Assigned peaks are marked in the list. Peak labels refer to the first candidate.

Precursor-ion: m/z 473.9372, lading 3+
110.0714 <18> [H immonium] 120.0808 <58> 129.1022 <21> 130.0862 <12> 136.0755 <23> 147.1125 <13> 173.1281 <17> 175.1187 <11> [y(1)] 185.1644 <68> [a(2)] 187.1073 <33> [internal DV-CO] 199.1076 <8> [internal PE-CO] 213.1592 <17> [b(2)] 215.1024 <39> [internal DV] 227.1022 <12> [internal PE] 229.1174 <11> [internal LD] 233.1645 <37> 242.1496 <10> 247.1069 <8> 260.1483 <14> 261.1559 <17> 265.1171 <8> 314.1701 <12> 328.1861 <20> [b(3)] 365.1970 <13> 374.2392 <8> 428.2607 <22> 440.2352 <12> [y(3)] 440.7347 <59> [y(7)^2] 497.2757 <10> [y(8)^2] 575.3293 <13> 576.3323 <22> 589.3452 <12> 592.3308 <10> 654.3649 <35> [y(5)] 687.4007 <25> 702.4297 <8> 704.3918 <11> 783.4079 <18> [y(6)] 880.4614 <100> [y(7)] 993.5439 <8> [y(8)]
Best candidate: VLDVLPETLHQR
Estimated probability: 0.99
Other possibilities: none
Calculated mass: 1418.7882 Da; Bonds covered: 8 of 11; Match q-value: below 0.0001; From protein: Fructose-1,6-bisphosphatase isozyme 2 (fbp2, Q68EJ6); Observed mass: 1418.790 Da

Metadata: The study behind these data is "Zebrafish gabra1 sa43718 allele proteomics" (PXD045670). In terms of species, the sample is from Danio rerio. Sample conditions: material: whole brain homogenate. Protease for the digest: trypsin. The mass spectrometer was Q Exactive.